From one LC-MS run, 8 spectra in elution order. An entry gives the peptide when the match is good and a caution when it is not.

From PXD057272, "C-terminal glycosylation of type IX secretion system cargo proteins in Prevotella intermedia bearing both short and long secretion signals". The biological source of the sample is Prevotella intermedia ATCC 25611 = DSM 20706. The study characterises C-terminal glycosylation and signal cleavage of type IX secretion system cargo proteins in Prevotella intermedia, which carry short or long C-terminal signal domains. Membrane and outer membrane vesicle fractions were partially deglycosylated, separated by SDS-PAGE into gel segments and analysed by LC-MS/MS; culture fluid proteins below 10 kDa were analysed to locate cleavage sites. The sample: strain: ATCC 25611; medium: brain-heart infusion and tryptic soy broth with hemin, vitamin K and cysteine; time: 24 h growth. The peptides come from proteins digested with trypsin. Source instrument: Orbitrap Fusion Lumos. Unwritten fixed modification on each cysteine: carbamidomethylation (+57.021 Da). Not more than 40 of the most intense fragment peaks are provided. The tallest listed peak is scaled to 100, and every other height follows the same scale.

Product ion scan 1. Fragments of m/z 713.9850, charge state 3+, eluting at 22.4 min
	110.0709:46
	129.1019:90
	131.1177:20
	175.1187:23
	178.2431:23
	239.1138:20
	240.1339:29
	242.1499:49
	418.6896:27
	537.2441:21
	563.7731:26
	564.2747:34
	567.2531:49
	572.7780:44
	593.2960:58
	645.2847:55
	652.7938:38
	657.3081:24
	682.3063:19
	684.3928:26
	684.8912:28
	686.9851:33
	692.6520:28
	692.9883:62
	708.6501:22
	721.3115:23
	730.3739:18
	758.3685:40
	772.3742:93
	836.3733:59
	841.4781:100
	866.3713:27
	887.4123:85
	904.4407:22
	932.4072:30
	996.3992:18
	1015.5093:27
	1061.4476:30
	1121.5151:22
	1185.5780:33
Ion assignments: y1 +R 175.1187, y5 537.2441, y7 +PW[+15.9949] 836.3733, y7(2+) 418.6896, y8 +C 996.3992, b5 645.2847, b6 +I 758.3685, b7 +E 887.4123, b8 +K 1015.5093, b9(2+) +E 572.7780, b10(2+) +C 652.7938, y6-H2O 721.3115, y7-CH4SO 772.3742, y8-CH4SO 932.4072, y9-CH4SO 1061.4476, b9-H2O(2+) 563.7731, a6 730.3739, parent-CH4SO(3+) 692.6520, b9-H2O(2+) iso1 564.2747, parent-CH4SO(3+) iso1 692.9883
Candidate: RTEEEIEKECPW[+15.9949]ASM[+15.9949]GR - favoured, 65%; RTEEEIEKECP[+15.9949]WASM[+15.9949]GR - outside chance, 5%; other - outside chance, 30%
Observed mass: 2138.933 Da

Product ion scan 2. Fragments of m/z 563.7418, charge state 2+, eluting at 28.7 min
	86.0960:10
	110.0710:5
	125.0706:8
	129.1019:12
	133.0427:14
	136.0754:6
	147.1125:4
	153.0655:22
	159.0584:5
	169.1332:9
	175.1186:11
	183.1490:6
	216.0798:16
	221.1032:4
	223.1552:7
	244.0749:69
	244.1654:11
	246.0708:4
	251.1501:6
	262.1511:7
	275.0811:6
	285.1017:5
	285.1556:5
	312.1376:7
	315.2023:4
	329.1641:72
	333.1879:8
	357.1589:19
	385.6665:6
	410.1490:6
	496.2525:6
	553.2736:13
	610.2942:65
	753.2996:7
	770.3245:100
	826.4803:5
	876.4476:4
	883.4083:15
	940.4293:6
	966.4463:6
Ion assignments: y1 +R 175.1186, y2 +S 262.1511, y3 +A 333.1879, y4 +Y 496.2525, y5 +G 553.2736, y6 +G 610.2942, y7 +C 770.3245, y7(2+) 385.6665, y8 +I 883.4083, y9 +G 940.4293, b2 +[+26.0157]-CG 244.0749, b3 +I 357.1589, y7-NH3 753.2996, a1 159.0584, a2 216.0798, a3 329.1641, CGG internal 275.0811, imm(L/I) 86.0960, imm(C(cam)) 133.0427, imm(Y) 136.0754
Candidate: [+26.0157]-CGICGGYASR - probable, 90%
Observed mass: 1125.469 Da; Order not fixed by the main ion series: none

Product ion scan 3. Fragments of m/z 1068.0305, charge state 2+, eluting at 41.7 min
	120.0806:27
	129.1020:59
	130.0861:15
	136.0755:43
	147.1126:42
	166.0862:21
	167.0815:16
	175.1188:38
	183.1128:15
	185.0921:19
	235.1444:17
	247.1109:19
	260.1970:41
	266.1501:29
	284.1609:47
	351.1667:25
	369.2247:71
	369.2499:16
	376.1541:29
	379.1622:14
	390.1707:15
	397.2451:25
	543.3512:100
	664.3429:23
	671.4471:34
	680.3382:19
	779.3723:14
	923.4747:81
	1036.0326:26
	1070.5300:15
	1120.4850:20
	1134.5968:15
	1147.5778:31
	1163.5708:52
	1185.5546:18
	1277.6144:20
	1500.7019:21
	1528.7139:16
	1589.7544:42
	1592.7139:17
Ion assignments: y1 +K 147.1126, y2 +I 260.1970, y5 +PSV 543.3512, y1-H2O 129.1020, y1-NH3 130.0861, PSV-H2O internal 266.1501, PSV internal 284.1609, SSGF internal 379.1622, M[+15.9949]LE internal 390.1707, PSVI internal 397.2451, imm(F) 120.0806, imm(Y) 136.0755
Candidate: KSSGFYAM[+15.9949]LEFNAEPSVIK isolated at M+1 - uncertain, 60%; other - uncertain, 40%
Observed mass: 2134.046 Da (M+1 peak)

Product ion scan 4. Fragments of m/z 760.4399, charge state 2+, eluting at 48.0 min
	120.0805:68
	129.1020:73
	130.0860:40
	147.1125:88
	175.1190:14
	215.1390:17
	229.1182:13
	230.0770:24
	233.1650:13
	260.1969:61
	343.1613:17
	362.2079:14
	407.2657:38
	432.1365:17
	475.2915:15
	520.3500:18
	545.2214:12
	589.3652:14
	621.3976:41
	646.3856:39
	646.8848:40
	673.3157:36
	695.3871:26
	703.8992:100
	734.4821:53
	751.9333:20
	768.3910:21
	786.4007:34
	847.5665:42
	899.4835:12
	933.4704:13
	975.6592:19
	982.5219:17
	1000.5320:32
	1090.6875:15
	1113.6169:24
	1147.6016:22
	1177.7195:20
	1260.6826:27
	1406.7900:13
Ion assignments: y1 +K 147.1125, y2 +I 260.1969, y3 +F 407.2657, y4 +L 520.3500, y5 +T 621.3976, y6 +I 734.4821, y7 +I 847.5665, y8 +K 975.6592, y9 +D 1090.6875, y10 +S 1177.7195, y10(2+) 589.3652, y11(2+) +N 646.3856, y12 +N[+0.9840] 1406.7900, y12(2+) 703.8992, b2 +IN[+0.9840] 229.1182, b3 +N 343.1613, b5 +SD 545.2214, b6 +K 673.3157, b7 +I 786.4007, b8 +I 899.4835, b9 +T 1000.5320, b10 +L 1113.6169, b11 +F 1260.6826, y1-H2O 129.1020, y1-NH3 130.0860, y12-NH3(2+) 695.3871, b7-H2O 768.3910, b9-H2O 982.5219, parent-NH3(2+) 751.9333, IT internal 215.1390, N[+0.9840]N internal 230.0770, TLF internal 362.2079, N[+0.9840]NSD internal 432.1365, ITLF internal 475.2915, imm(F) 120.0805, y11(2+) iso1 646.8848
Candidate: IN[+0.9840]NSDKIITLFIK - secure, 99%
Observed mass: 1518.865 Da; Order not fixed by the main ion series: none

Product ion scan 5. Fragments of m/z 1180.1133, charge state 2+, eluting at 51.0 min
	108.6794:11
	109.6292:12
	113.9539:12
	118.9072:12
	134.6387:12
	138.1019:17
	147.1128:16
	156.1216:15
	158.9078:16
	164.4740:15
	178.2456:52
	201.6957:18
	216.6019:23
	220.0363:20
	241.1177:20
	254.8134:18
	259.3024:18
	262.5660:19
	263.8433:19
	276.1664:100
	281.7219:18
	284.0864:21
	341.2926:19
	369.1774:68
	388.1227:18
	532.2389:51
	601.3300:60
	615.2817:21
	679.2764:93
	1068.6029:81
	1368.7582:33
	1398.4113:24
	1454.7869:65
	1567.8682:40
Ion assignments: y2 +TR 276.1664, y5 +PLD 601.3300, y9 1068.6029, y13 1454.7869, y14 +L 1567.8682, b2 +[+26.0157]-VD 241.1177, b3 +Q 369.1774, b4 +Y 532.2389, b5 +M[+15.9949] 679.2764
Candidate: [+26.0157]-VDQYM[+15.9949]ILSGEIPEKLPLDTR - uncertain, 40%; other - uncertain, 60%
Observed mass: 2358.212 Da

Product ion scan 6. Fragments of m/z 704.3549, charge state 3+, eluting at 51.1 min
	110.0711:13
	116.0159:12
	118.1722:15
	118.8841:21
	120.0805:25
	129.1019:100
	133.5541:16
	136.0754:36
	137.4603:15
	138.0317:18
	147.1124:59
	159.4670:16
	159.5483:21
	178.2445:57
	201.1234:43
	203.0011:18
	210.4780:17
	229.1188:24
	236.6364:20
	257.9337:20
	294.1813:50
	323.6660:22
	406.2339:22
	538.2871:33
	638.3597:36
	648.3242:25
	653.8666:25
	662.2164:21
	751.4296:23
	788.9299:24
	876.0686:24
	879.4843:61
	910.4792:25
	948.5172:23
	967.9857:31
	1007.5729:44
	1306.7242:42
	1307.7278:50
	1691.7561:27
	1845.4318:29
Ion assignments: y1 +K 147.1124, y2 +F 294.1813, y4 +TE[+14.0157] 538.2871, y7 +ELV 879.4843, y8 +K 1007.5729, y11 +ADL 1306.7242, y11(2+) 653.8666, b2 +LD 229.1188, y1-H2O 129.1019, a2 201.1234, imm(F) 120.0805, y11 iso1 1307.7278
Candidate: LDNEM[+15.9949]SVADLKELVTE[+14.0157]FK - uncertain, 40%; other - uncertain, 60%
Observed mass: 2110.043 Da

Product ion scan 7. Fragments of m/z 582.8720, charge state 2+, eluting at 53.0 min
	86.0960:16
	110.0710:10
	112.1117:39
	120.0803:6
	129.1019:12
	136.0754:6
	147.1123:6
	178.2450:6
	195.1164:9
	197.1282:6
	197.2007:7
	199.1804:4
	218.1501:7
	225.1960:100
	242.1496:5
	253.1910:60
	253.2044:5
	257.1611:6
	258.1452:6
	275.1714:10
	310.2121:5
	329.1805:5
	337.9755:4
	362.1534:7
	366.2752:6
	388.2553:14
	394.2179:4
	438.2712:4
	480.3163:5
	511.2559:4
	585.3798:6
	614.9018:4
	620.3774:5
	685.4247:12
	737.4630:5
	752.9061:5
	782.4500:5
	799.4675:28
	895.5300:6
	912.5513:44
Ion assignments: y1 +K 147.1123, y2 +Q 275.1714, y3 +I 388.2553, y6 +TPV 685.4247, y7 +N 799.4675, y8 +L 912.5513, b2 +[+26.0157]-LL 253.1910, b3 +L 366.2752, b4 +N 480.3163, y1-H2O 129.1019, y2-H2O 257.1611, y2-NH3 258.1452, y8-NH3 895.5300, a1 112.1117, a2 225.1960, PV internal 197.1282, IQ internal 242.1496, PVI internal 310.2121, LNT internal 329.1805, PVIQ internal 438.2712, imm(L/I) 86.0960
Candidate: [+26.0157]-LLLNTPVIQK - favoured, 80%; other - outside chance, 20%
Observed mass: 1163.729 Da

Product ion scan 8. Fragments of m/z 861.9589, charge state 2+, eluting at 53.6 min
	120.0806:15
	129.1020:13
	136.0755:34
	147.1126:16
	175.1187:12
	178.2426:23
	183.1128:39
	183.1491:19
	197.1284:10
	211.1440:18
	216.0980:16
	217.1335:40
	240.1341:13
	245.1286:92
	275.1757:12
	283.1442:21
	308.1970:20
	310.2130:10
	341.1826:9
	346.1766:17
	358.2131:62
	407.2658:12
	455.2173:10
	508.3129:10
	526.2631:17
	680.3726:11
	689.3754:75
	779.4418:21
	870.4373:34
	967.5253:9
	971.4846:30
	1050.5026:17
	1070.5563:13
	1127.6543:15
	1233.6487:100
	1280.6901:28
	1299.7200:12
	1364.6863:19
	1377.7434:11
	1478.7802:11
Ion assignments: y1 +K 147.1126, y7 870.4373, y8 +T 971.4846, y9 +V 1070.5563, y11 +PL 1280.6901, y12 +P 1377.7434, y12(2+) 689.3754, b2 +[+26.0157]-VG 183.1128, b3 +Y 346.1766, y1-H2O 129.1020, y12-H2O(2+) 680.3726, PPL internal 308.1970, PLV internal 310.2130, PPLV internal 407.2658, PPLVT internal 508.3129, imm(F) 120.0806, imm(Y) 136.0755
Candidate: [+26.0157]-VGYPPLVTPFSQYTK - favoured, 80%; other - outside chance, 20%
Observed mass: 1721.903 Da